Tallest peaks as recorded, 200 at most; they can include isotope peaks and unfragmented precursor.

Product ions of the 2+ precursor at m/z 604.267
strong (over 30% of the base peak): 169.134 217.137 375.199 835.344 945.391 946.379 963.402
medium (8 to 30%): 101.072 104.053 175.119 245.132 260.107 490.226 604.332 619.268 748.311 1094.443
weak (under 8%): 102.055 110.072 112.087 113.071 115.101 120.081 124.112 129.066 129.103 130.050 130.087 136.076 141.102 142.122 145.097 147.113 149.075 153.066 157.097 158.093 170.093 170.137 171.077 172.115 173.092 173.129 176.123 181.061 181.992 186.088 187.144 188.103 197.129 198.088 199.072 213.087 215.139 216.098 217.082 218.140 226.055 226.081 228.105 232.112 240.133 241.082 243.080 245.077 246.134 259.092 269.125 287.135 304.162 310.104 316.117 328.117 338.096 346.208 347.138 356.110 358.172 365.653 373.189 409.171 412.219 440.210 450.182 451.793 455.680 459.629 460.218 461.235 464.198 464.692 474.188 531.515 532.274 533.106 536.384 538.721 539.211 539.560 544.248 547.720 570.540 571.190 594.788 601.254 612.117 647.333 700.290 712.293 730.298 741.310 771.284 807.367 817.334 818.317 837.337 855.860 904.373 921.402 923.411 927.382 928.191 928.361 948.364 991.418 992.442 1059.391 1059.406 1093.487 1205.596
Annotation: immonium Q at 101.07; immonium E at 102.06; immonium M at 104.05; immonium R-NH3 at 112.09; y1-NH3 at 158.09; y1 at 175.12; y1 iso1 at 176.12; internal QS-CO at 188.10; internal QS-H2O at 198.09; internal SE-H2O at 199.07; internal QS at 216.10; internal SE at 217.08; a2 at 217.14; a2 iso1 at 218.14; internal MQ-CO at 232.11; internal EE-H2O at 241.08; internal ED at 245.08; b2 at 245.13; b2 iso1 at 246.13; internal EE at 259.09; internal MQ at 260.11; y2-NH3 at 287.14; y2 at 304.16; internal EDA at 316.12; internal MQS at 347.14; y3-NH3 at 358.17; y6-H2O^2 at 365.65; b3 at 373.19; y3 at 375.20; y7-H2O^2 at 409.17; b4 at 460.22; y4 at 490.23; y9-H2O^2 at 538.72; y9-NH3^2 at 539.21; y9^2 at 547.72; y5-H2O at 601.25; y5 at 619.27; y6-H2O at 730.30; y6 at 748.31; y7-H2O at 817.33; y7-NH3 at 818.32; y7 at 835.34; b8 at 904.37; y8-H2O at 945.39; y8-NH3 at 946.38; y8 at 963.40; y9 at 1094.44
Shortlist:
1) IMQSEEDAER, near certain
Theoretical neutral mass: 1206.5187 Da
Backbone bonds with an ion: 9 of 9
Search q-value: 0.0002
Protein match: Uncharacterized protein (Tb04.3I12.90, Q583G4)
Residues: 175-184

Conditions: Taxonomy: Trypanosoma brucei. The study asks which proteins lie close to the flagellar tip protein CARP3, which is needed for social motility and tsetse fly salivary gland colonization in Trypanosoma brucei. Recorded for this sample: material: cells; time: bloodstream form. Enzymatic digestion was performed using trypsin. Instrument used: Q Exactive. Multiply charged fragments may be listed at their singly charged m/z, since the data were charge-deconvoluted.